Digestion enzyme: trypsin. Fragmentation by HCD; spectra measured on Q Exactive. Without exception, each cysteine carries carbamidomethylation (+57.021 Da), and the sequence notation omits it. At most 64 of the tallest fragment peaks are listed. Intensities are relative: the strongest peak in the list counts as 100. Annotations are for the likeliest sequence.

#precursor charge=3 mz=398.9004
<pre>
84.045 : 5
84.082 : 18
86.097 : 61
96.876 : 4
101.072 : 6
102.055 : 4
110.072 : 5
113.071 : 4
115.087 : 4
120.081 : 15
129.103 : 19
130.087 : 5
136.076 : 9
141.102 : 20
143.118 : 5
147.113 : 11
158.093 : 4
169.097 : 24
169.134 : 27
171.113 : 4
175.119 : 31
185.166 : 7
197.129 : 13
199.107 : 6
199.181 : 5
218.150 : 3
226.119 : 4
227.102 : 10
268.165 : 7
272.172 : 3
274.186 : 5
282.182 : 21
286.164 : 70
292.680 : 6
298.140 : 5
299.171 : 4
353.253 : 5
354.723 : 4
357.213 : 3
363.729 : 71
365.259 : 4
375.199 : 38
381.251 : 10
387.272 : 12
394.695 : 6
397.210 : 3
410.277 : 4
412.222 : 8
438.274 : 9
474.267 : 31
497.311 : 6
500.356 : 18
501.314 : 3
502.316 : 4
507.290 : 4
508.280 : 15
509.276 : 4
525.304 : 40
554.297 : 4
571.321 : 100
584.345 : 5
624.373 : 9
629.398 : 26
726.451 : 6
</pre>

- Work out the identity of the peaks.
  y(5) 571.321; y(5)^2+ 286.164; imm L/I 86.097; b(5) 525.304; y(3) 375.199; y(4) 474.267; y(1) 175.119; int. VP-CO 169.134; int. PA 169.097; int. PAL 282.182; int. PA-CO 141.102; imm K-NH3 84.082; b(5)-NH3 508.280; int. VP 197.129; int. PALV 381.251; b(2)-NH3 227.102; b(6) 624.373; b(4) 412.222; int. PVA 268.165; a(5) 497.311; int. VA-CO 143.118; imm E-H2O 84.045; y(5)-NH3 554.297; int. VA 171.113; imm E 102.055; b(2)-H2O 226.119; int. KPAL 410.277; b(5)-H2O 507.290; y(1)-NH3 158.093; int. PVAE 397.210

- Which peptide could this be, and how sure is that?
    DKPALVPVAER | 0.99

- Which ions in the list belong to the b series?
  b4, b5 and b6.

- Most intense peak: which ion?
  The identity of the m/z 571.321 peak is y(5): the last 5 residues (PVAER), charge 1+.

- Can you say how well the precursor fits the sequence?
  From the calculated m/z, 398.8996, an error of +2.1 ppm follows.

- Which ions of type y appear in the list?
  y1, y3, y4 and y5.